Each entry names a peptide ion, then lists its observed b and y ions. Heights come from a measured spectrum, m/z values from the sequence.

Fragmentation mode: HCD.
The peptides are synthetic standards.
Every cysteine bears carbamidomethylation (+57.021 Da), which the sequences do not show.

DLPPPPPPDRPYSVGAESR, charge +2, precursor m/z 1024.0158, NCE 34
175.119  24 y1
229.118  11 b2
262.151  46 y2
326.171  10 b3
423.224  7 b4
561.289  17 y10++
812.908  23 y15++
861.434  15 y16++
909.960  100 y17++
965.469  9 y9
966.502  96 y18++
1121.570  18 y10
1527.755  8 y14

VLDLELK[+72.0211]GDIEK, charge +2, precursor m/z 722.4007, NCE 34
147.113  22 y1
213.160  49 b2
276.155  12 y2
328.187  74 b3
389.239  15 y3
441.271  5 b4
504.266  9 y4
561.288  75 y5
570.313  9 b5
761.404  62 y6
874.488  66 y7
1003.531  61 y8
1116.615  40 y9
1231.642  100 y10
1344.726  10 y11

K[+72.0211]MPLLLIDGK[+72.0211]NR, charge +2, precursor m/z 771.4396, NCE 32
175.119  8 y1
289.162  7 y2
332.164  33 b2
387.709  1 y6++
429.217  6 b3
444.251  1 y7++
489.278  2 y3
500.793  1 y8++
542.301  5 b4
546.299  43 y4
557.335  1 y9++
605.861  23 y10++
655.385  4 b5
661.326  36 y5
671.382  3 y11++
768.469  4 b6
774.410  45 y6
881.553  1 b7
887.495  57 y7
1000.579  37 y8
1113.663  11 y9
1210.715  100 y10
1341.756  4 y11
1367.760  1 b11

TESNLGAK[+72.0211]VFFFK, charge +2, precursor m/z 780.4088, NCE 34
147.113  37 y1
231.098  93 b2
294.181  47 y2
318.130  14 b3
432.173  10 b4
441.250  42 y3
545.257  13 b5
588.318  63 y4
673.315  3 b7
687.386  36 y5
873.431  4 b8
887.503  25 y6
958.540  18 y7
1015.561  100 y8
1128.645  22 y9
1242.688  3 y10
1329.720  17 y11

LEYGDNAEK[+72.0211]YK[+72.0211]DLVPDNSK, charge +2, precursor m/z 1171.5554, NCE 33
147.113  2 y1
234.145  4 y2
243.134  9 b2
348.188  15 y3
463.215  7 y4
463.219  7 b4
560.267  100 y5
578.246  1 b5
659.336  8 y6
692.289  1 b6
763.326  2 b7
772.420  3 y7
887.447  5 y8
892.368  2 b8
1087.563  3 y9
1250.626  3 y10
1450.742  2 y11

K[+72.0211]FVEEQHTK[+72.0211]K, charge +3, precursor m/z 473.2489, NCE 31
147.113  100 y1
293.171  29 y4++
347.229  20 y2
348.192  34 b2
353.176  1 b5++
357.201  25 y5++
421.722  6 y6++
447.260  25 b3
448.277  39 y3
486.243  54 y7++
535.777  92 y8++
576.303  5 b4
585.336  30 y4
609.312  84 y9++
705.345  5 b5
713.394  27 y5
842.437  12 y6
971.479  38 y7

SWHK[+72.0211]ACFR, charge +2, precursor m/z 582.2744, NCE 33
175.119  63 y1
274.119  27 b2
306.150  5 b4++
322.187  17 y2
411.178  100 b3
421.684  31 b6++
611.294  22 b4
682.331  7 b5

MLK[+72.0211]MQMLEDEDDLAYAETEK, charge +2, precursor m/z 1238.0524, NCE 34
147.113  11 y1
245.132  12 b2
276.155  7 y2
377.203  25 y3
445.248  100 b3
506.246  14 y4
576.288  8 b4
577.283  38 y5
704.347  10 b5
740.346  28 y6
811.383  30 y7
835.387  11 b6
924.467  13 y8
1039.494  10 y9
1154.521  13 y10
1283.564  10 y11
1398.591  19 y12
1527.633  16 y13
1640.717  12 y14
1771.758  9 y15

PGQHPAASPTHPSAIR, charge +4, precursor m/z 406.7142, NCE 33
155.081  3 b2
175.119  12 y1
272.166  13 y5++
283.140  16 b3
340.696  10 y6++
359.240  7 y3
373.683  6 b8++
420.199  21 b4
439.746  7 y8++
446.272  32 y4
483.262  9 y9++
543.325  100 y5
554.299  4 y11++
602.825  4 y12++
659.326  4 b7
680.384  10 y6
746.358  12 b8
878.484  14 y8

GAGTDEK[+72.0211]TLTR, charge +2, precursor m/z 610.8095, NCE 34
129.066  21 b2
175.119  22 y1
186.087  12 b3
276.167  28 y2
287.135  7 b4
345.711  2 y5++
389.251  22 y3
402.162  3 b5
410.232  1 y6++
467.746  2 y7++
490.298  70 y4
518.269  2 y8++
531.205  1 b6
546.780  1 y9++
690.414  63 y5
731.321  1 b7
819.457  58 y6
934.484  100 y7
1035.532  17 y8
1092.553  42 y9

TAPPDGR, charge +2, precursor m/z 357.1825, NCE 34
173.092  1 b2
175.119  100 y1
232.140  3 y2
270.145  2 b3

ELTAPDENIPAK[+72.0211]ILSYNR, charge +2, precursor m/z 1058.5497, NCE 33
175.119  4 y1
243.134  6 b2
289.162  3 y2
344.182  4 b3
415.219  1 b4
452.225  3 y3
539.257  8 y4
567.319  1 y9++
652.341  8 y5
765.425  8 y6
851.444  1 y14++
870.384  1 b8
965.541  3 y7
983.468  1 b9
1036.579  4 y8
1133.631  100 y9
1246.715  8 y10
1360.758  8 y11
1489.801  6 y12
1604.828  4 y13
1701.881  30 y14
1772.918  2 y15
1873.965  1 y16

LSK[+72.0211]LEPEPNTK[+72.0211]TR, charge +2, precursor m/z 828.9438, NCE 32
175.119  10 y1
201.123  2 b2
276.167  3 y2
394.717  1 y6++
401.239  22 b3
435.234  1 b7++
476.283  2 y3
507.764  3 y8++
514.324  8 b4
572.286  2 y9++
577.330  1 y4
643.366  5 b5
691.364  1 b11++
691.373  1 y5
788.426  22 y6
869.461  1 b7
917.469  3 y7
1014.521  100 y8
1143.564  27 y9
1256.648  13 y10
1456.764  1 y11

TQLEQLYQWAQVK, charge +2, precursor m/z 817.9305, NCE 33
147.113  17 y1
230.114  100 b2
246.181  12 y2
343.198  26 b3
374.240  11 y3
445.277  28 y4
472.240  10 b4
600.299  5 b5
631.356  28 y5
713.383  4 b6
759.415  16 y6
922.478  42 y7
1004.505  2 b8
1035.562  22 y8
1163.621  20 y9
1292.663  26 y10
1405.747  28 y11